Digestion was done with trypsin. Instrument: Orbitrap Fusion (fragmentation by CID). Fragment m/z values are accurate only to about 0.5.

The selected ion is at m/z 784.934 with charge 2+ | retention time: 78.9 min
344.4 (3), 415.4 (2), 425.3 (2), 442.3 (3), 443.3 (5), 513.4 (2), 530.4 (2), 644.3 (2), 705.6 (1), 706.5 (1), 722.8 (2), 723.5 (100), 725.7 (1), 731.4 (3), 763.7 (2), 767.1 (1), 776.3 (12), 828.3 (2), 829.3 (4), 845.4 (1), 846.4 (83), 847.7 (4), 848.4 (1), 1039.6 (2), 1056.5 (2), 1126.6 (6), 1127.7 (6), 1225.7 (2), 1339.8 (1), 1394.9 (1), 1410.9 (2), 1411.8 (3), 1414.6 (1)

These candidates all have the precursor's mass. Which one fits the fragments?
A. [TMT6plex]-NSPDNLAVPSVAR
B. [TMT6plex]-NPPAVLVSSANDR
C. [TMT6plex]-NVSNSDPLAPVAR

C, which is [TMT6plex]-NVSNSDPLAPVAR. b and y ions with a match: 3 for A, 3 for B and 15 for C.

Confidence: 99%
Peak assignments:
442.3	y4
723.5	y7
1126.6	y11
344.4	b1
443.3	b2
530.4	b3
644.3	b4
731.4	b5
846.4	b6
1056.5	b8
1127.7	b9
1394.9	b12
829.3	b6-NH3
415.4	a2
776.3	p-H2O^2